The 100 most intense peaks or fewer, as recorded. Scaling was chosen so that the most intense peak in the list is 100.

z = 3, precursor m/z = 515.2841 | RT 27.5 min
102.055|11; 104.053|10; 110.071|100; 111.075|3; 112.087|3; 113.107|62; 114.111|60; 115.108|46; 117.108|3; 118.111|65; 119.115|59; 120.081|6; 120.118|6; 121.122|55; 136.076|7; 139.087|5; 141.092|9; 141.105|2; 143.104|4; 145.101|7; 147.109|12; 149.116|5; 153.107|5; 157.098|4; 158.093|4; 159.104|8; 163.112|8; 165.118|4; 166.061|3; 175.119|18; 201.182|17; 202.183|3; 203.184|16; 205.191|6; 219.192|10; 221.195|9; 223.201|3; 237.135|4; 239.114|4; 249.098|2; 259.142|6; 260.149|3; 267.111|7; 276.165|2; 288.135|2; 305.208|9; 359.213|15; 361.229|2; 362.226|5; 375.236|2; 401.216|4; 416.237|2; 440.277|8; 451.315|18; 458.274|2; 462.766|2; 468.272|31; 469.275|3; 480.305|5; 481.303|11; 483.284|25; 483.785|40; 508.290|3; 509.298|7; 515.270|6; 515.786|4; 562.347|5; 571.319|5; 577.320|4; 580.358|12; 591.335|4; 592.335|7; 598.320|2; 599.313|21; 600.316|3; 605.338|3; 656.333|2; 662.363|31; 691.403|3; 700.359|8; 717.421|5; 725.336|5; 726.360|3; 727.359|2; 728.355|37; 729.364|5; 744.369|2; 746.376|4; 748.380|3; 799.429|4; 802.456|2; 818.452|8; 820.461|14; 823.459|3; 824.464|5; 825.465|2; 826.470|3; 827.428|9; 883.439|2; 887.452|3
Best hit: (+304.21)-YMEVHEK(+304.21)
Reliability: highly likely, 95%
Modified residues: an iTRAQ 8-plex tag on the N-terminus and an iTRAQ 8-plex tag on K7
Precursor error: -1.4 ppm
Matched intensity: 60%
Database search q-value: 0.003
Ion assignments:
102.055,imm. E
104.053,imm. M
110.071,imm. H
111.075,imm. H isotope
113.107,reporter
114.111,reporter
115.108,reporter
117.108,reporter
118.111,reporter
119.115,reporter
120.118,reporter
121.122,reporter
136.076,imm. Y
359.213,y3^2+
440.277,a1
451.315,y1
468.272,b1
469.275,b1 isotope
562.347,y2-H2O
571.319,a2
580.358,y2
599.313,b2
600.316,b2 isotope
700.359,a3
717.421,y3
728.355,b3
729.364,b3 isotope
799.429,a4
827.428,b4

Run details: The sample comes from Capra hircus. Recorded for this sample: strain: Anhui white goat; material: ovary; itraq mix: prepubertal and pubertal ovaries. The peptides come from proteins digested with trypsin. Recorded on Q Exactive HF.